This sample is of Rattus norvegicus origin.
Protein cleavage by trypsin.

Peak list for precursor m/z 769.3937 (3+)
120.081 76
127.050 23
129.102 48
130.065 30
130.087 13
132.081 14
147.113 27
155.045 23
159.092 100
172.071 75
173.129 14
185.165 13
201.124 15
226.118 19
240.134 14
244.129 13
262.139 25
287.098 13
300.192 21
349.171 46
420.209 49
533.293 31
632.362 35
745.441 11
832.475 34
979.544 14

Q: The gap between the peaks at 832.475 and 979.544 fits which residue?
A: A gap of 147.069 fits phenylalanine (F), residue mass 147.068.

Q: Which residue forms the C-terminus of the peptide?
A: The residue is lysine (K).

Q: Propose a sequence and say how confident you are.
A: {"GNLDVDKLNGDWFSIVLASDK": "99%"}

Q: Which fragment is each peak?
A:
- y1, 147.113
- y2, 262.139
- y3, 349.171
- y4, 420.209
- y5, 533.293
- y6, 632.362
- y7, 745.441
- y8, 832.475
- y9, 979.544
- b2, 172.071
- y1-H2O, 129.102
- y1-NH3, 130.087
- y2-H2O, 244.129
- b2-NH3, 155.045
- internal SI-CO, 173.129
- internal SI, 201.124
- internal NGD, 287.098
- internal SIV, 300.192
- imm F, 120.081
- imm W, 159.092

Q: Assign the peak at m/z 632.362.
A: m/z 632.362 is y6: the last 6 residues (VLASDK), charge 1+.